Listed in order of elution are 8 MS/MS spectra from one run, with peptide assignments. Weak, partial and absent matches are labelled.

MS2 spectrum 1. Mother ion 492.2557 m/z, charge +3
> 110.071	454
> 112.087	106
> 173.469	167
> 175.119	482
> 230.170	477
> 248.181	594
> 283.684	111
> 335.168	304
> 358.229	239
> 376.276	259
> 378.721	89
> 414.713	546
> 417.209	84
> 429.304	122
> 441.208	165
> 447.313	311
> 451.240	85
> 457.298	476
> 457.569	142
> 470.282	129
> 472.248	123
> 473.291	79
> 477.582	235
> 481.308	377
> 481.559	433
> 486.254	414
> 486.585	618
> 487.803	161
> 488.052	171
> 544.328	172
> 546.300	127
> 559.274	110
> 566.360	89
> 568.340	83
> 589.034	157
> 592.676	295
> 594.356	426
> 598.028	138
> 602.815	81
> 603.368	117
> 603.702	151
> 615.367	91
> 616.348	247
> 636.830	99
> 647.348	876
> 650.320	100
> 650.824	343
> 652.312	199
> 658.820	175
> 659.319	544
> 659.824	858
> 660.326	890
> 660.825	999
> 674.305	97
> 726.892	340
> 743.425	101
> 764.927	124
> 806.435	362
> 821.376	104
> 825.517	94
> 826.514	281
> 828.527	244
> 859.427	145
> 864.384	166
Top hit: [TMT6plex]-QVHPDTGISNR and a sodium ion in place of a proton (+21.982 Da), position not fixed by the fragments
Estimated confidence: very likely
Fragment assignments: 175.119: y1+, 546.300: y5+, 647.348: y6+, 441.208: y8++, 559.274: y10++, 358.229: b1+, 457.298: b2+, 594.356: b3+, 414.713: b5++, 650.824: b10++, 472.248: y4-NH3+, 864.384: y8-NH3+, 429.304: a2+, 566.360: a3+, 486.254: precursor-H2O+++, 486.585: precursor-NH3+++, 110.071: immonium H, 112.087: immonium R-NH3, 230.170: intact tag

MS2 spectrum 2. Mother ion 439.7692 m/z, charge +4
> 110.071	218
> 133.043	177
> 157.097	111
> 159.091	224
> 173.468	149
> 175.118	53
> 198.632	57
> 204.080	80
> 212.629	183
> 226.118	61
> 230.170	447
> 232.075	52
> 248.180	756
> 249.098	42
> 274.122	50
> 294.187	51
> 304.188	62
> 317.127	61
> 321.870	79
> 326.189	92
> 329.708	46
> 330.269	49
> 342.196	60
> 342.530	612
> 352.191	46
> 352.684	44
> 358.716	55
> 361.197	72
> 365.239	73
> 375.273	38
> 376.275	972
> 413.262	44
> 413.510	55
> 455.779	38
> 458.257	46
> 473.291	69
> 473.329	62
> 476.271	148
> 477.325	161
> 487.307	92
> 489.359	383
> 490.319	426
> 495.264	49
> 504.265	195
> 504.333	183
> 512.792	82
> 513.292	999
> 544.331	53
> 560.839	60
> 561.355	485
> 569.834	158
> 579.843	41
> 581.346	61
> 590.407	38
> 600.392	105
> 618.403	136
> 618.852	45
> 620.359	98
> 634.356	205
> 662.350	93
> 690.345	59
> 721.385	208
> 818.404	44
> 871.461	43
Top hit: [TMT6plex]-H[Carbamidomethyl]K[TMT6plex]EDLELK[TMT6plex]
Estimated confidence: likely
Other candidates: [TMT6plex]-HK[TMT6plex]E[Carbamidomethyl]DLELK[TMT6plex] [long shot]
The peaks do not settle the modification site.
Fragment assignments for the first candidate: 376.275: y1+, 489.359: y2+, 618.403: y3+, 212.629: b1++, 455.779: b3++, 304.188: b3+++, 513.292: b4++, 342.530: b4+++, 569.834: b5++, 634.356: b6++, 600.392: y3-H2O+, 487.307: internal K[TMT6plex]E, 110.071: immonium H, 230.170: intact tag

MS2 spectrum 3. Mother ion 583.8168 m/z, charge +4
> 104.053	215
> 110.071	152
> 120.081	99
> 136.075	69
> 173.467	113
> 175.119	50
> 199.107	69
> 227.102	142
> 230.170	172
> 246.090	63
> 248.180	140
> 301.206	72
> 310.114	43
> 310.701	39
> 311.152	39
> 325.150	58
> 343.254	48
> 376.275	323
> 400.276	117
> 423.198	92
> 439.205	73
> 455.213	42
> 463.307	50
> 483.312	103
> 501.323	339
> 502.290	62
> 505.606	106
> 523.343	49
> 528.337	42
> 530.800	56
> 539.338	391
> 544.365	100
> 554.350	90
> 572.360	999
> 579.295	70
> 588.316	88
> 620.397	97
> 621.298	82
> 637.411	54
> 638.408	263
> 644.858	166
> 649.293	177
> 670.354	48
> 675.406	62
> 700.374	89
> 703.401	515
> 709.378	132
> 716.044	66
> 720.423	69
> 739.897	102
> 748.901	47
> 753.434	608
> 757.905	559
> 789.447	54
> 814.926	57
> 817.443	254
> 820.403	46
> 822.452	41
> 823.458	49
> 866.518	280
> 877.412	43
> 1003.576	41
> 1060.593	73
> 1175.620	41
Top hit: [TMT6plex]-AVTAMNPELDGHIDVYK[TMT6plex] isolated at M+1
Estimated confidence: near certain
Bonds covered: 16 of 16
Residues whose order the peaks leave open: none
Fragment assignments: 376.275: y1+, 539.338: y2+, 638.408: y3+, 753.434: y4+, 866.518: y5+, 1003.576: y6+, 502.290: y6++, 1060.593: y7+, 530.800: y7++, 1175.620: y8+, 588.316: y8++, 644.858: y9++, 709.378: y10++, 757.905: y11++, 505.606: y11+++, 814.926: y12++, 301.206: b1+, 400.276: b2+, 501.323: b3+, 572.360: b4+, 703.401: b5+, 817.443: b6+, 620.397: y3-H2O+, 700.374: y10-H2O++, 748.901: y11-H2O++, 483.312: b3-H2O+, 554.350: b4-H2O+, 544.365: a4+, 675.406: a5+, 789.447: a6+, 199.107: internal PE-CO, 227.102: internal PE, 246.090: internal MN, 310.114: internal DGH, 423.198: internal LDGH, 455.213: internal PELD, 649.293: internal PELDGH, 104.053: immonium M, 110.071: immonium H, 136.075: immonium Y, 230.170: intact tag

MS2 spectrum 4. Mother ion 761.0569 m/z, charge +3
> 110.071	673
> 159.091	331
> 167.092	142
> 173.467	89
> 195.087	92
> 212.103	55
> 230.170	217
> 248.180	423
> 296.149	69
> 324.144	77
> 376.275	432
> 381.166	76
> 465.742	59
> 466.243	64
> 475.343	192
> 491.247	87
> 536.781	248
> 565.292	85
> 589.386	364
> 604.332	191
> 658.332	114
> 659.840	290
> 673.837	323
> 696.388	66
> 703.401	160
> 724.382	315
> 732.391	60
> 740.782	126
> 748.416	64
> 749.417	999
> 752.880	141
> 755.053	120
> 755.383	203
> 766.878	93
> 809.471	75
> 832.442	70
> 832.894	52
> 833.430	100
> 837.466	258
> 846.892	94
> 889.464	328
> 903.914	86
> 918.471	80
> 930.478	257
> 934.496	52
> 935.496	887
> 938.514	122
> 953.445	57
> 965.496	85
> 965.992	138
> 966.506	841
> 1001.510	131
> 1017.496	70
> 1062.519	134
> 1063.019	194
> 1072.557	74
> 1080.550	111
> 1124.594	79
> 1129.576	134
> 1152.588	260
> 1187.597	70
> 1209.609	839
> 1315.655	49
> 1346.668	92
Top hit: [TMT6plex]-Q[Ammonia-loss]PTGQLEWGHWC[Carbamidomethyl]NVK[TMT6plex]
Estimated confidence: toss-up
Other candidates: [TMT6plex]-QPTGQ[Ammonia-loss]LEWGHWC[Carbamidomethyl]NVK[TMT6plex] [long shot]
The peaks do not settle the modification site.
Fragment assignments for the first candidate: 376.275: y1+, 475.343: y2+, 589.386: y3+, 749.417: y4+, 935.496: y5+, 1072.557: y6+, 536.781: y6++, 1129.576: y7+, 565.292: y7++, 1315.655: y8+, 658.332: y8++, 724.382: b5+, 837.466: b6+, 966.506: b7+, 1152.588: b8+, 1209.609: b9+, 1346.668: b10+, 673.837: b10++, 766.878: b11++, 846.892: b12++, 903.914: b13++, 953.445: b14++, 732.391: y4-NH3+, 918.471: y5-NH3+, 696.388: a5+, 809.471: a6+, 938.514: a7+, 1124.594: a8+, 755.053: precursor-H2O+++, 755.383: precursor-NH3+++, 167.092: internal GH-CO, 195.087: internal GH, 296.149: internal HW-CO, 324.144: internal HW, 381.166: internal WGH, 110.071: immonium H, 159.091: immonium W, 230.170: intact tag

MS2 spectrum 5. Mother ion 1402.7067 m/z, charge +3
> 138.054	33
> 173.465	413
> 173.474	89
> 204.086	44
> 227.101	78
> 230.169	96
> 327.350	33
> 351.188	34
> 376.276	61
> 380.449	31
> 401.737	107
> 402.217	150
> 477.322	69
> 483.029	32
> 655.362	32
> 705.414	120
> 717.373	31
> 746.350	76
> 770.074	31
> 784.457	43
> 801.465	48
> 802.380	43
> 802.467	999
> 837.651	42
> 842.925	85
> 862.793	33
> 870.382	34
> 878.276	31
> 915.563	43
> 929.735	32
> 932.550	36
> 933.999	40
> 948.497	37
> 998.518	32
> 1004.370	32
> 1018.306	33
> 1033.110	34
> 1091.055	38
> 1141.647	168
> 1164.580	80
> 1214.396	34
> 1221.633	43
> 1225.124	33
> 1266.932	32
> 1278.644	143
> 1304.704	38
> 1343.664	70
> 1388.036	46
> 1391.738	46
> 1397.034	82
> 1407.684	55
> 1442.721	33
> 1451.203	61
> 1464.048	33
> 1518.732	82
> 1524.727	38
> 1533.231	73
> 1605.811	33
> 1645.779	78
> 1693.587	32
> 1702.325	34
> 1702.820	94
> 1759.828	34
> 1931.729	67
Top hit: [TMT6plex]-GDGTGEGSSINRPINPITGQFLDEESYPEIPPMTK[TMT6plex] isolated at M+1
Estimated confidence: very likely
Bonds covered: 15 of 34
Residues whose order the peaks leave open: G1-D2, G3-E6, G7-N15, P16-T18, G19-Q20, L22-D23, P28-E29, P32-M33
Fragment assignments: 376.276: y1+, 477.322: y2+, 705.414: y4+, 802.467: y5+, 401.737: y5++, 1141.647: y8+, 1304.704: y9+, 1391.738: y10+, 402.217: b2+, 746.350: b6+, 842.925: b15++, 998.518: b18++, 1091.055: b20++, 1164.580: b21++, 1278.644: b23++, 1407.684: b25++, 1451.203: b26++, 1645.779: b29++, 1702.325: b30++, 784.457: y5-H2O+, 227.101: internal PE, 230.169: intact tag, 1702.820: b30++ iso1

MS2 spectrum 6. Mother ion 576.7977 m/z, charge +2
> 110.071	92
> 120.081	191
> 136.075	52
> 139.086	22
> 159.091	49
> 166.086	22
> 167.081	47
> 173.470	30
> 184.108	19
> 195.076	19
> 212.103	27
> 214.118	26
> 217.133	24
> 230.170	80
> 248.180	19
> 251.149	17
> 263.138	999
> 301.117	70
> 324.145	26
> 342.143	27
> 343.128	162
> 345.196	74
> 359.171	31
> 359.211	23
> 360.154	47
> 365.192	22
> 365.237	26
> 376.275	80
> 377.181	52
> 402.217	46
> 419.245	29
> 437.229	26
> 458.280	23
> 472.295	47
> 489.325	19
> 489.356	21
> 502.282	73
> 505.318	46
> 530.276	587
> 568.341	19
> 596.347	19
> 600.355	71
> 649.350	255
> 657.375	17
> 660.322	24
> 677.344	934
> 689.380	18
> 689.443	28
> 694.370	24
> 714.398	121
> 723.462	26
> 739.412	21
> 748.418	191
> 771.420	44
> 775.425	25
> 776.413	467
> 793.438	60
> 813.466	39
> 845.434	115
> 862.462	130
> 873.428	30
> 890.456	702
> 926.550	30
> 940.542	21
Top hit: [TMT6plex]-DGQFVNPF
Estimated confidence: near certain
Bonds covered: 7 of 7
Residues whose order the peaks leave open: none
Fragment assignments: 166.086: y1+, 263.138: y2+, 377.181: y3+, 345.196: b1+, 402.217: b2+, 530.276: b3+, 677.344: b4+, 776.413: b5+, 890.456: b6+, 359.171: y3-H2O+, 360.154: y3-NH3+, 660.322: b4-NH3+, 873.428: b6-NH3+, 502.282: a3+, 649.350: a4+, 748.418: a5+, 862.462: a6+, 184.108: internal NP-CO, 212.103: internal NP, 214.118: internal VN, 120.081: immonium F, 230.170: intact tag

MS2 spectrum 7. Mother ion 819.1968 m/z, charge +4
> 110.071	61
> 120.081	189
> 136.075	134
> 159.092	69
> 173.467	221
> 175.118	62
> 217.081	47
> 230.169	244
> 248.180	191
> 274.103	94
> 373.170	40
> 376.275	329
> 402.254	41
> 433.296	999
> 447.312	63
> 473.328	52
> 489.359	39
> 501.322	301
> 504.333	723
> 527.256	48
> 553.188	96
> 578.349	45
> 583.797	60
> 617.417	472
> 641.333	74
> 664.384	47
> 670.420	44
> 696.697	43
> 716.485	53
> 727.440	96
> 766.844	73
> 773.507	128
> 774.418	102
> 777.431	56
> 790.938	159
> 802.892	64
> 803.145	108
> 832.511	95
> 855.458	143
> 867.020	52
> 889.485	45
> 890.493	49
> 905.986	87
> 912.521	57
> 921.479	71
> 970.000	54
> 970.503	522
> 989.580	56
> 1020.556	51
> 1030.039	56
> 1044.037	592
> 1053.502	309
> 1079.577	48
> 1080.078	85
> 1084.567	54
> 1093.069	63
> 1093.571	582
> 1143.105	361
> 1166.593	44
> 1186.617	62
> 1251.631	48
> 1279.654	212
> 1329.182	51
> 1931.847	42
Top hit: [TMT6plex]-TAVPEN[Ammonia-loss]GGDIGK[TMT6plex]ETEFVVSEGVLAGK[TMT6plex]
Estimated confidence: likely
Fragment assignments: 376.275: y1+, 433.296: y2+, 504.333: y3+, 617.417: y4+, 716.485: y5+, 773.507: y6+, 989.580: y8+, 402.254: b2+, 501.322: b3+, 1053.502: b9+, 1166.593: b10+, 790.938: b12++, 855.458: b13++, 905.986: b14++, 970.503: b15++, 1044.037: b16++, 1093.571: b17++, 1143.105: b18++, 1186.617: b19++, 1279.654: b21++, 1329.182: b22++, 1084.567: b17-H2O++, 473.328: a3+, 217.081: internal SE, 274.103: internal SEG, 373.170: internal VSEG, 553.188: internal PEN[Ammonia-loss]GGD, 120.081: immonium F, 230.169: intact tag

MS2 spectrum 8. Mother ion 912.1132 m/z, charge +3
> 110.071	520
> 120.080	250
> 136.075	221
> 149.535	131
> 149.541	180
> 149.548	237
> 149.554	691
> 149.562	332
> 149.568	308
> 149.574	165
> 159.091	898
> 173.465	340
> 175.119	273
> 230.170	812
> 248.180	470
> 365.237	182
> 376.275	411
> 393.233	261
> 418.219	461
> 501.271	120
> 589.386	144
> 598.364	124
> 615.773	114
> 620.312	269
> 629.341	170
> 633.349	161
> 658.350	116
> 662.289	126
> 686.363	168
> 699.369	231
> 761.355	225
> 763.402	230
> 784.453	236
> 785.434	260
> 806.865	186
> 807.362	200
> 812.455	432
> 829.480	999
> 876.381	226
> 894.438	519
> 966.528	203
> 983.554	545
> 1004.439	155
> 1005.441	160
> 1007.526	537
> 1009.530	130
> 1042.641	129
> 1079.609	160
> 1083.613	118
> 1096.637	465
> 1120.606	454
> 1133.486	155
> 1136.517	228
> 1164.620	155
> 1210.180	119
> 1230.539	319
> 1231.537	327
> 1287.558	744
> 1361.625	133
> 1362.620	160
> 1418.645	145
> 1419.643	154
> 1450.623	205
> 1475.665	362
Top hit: [TMT6plex]-YPLC[Carbamidomethyl]MLIHGGPQGAWSDAWSTR isolated at M+2
Estimated confidence: near certain
Bonds covered: 11 of 21
Residues whose order the peaks leave open: P2-C4, P11-Q12, G13-D17, A18-T21
Fragment assignments: 175.119: y1+, 620.312: y5+, 1136.517: y10+, 1361.625: y12+, 1418.645: y13+, 1475.665: y14+, 806.865: y15++, 393.233: b1+, 763.402: b4+, 894.438: b5+, 1007.526: b6+, 1120.606: b7+, 629.341: b8++, 686.363: b10++, 365.237: a1+, 110.071: immonium H, 136.075: immonium Y, 159.091: immonium W, 230.170: intact tag, 807.362: y15++ iso1, 1362.620: y12+ iso1, 1419.643: y13+ iso1

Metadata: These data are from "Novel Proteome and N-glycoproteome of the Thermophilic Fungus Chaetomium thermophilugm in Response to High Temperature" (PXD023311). The sample derives from Thermochaetoides thermophila. Enzymatic digestion was performed using trypsin. Fragmentation was carried out by HCD, with Q Exactive Plus as the instrument.